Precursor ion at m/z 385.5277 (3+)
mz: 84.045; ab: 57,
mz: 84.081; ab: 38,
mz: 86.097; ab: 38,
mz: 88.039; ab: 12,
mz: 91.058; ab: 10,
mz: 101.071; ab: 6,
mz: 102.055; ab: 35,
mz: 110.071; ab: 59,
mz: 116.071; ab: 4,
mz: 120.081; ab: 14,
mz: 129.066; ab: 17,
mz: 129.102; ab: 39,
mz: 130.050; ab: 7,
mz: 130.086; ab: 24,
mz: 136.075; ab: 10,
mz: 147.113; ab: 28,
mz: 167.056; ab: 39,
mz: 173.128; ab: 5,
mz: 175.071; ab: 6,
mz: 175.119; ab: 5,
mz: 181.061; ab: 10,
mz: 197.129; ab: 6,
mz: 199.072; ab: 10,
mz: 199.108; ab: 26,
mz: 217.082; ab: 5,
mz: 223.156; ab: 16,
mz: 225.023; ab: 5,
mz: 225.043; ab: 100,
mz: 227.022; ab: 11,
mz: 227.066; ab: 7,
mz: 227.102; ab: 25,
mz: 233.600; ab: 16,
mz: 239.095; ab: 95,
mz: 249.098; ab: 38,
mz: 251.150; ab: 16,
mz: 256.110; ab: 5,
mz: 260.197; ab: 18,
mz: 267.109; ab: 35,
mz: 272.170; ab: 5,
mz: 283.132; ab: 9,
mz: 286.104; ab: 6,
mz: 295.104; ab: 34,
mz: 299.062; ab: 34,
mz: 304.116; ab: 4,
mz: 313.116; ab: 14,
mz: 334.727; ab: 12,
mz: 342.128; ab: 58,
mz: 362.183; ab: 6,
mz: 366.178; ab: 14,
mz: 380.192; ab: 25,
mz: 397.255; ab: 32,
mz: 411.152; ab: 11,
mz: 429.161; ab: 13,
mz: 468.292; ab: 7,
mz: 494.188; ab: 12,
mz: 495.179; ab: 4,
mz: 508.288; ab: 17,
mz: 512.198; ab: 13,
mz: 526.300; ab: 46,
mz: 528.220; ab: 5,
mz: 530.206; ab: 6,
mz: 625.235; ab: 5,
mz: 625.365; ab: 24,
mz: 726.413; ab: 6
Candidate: PEDSTVEHIK - 0.99
PTMs: none
Chemical formula: C49H79N13O19
Error: -0.2 ppm
Explained intensity: 51%
Bond coverage: 8 of 9
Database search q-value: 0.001
Source protein: Methylcrotonoyl-CoA carboxylase subunit alpha, mitochondrial (mccc-1, O45430)
Residues the ladder does not order: P1-E2
Peak assignments:
mz,ion
84.05,immonium E-H2O
84.08,immonium K-NH3
86.10,immonium L/I
88.04,immonium D
102.06,immonium E
110.07,immonium H
129.10,y1-H2O
130.09,y1-NH3
147.11,y1
199.11,a2
227.10,b2
260.20,y2
286.10,internal DST-H2O
304.12,internal DST
342.13,b3
362.18,internal EHI-H2O
366.18,internal VEH
380.19,internal EHI
397.26,y3
411.15,b4-H2O
429.16,b4
508.29,y4-H2O
512.20,b5-H2O
526.30,y4
530.21,b5
625.37,y5
726.41,y6

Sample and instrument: The specimen is from Caenorhabditis elegans. Conditions of this sample: material: whole animals, neuronal proteins labelled by TurboID; genotype: pan-neuronal pkc-1(A160E) gain of function; pan-neuronal TurboID; time: young adult; extract: streptavidin-enriched proteins, total peptides. Digestion of the proteins employed trypsin. Peptides were fragmented with HCD and the spectra were recorded on Q Exactive HF.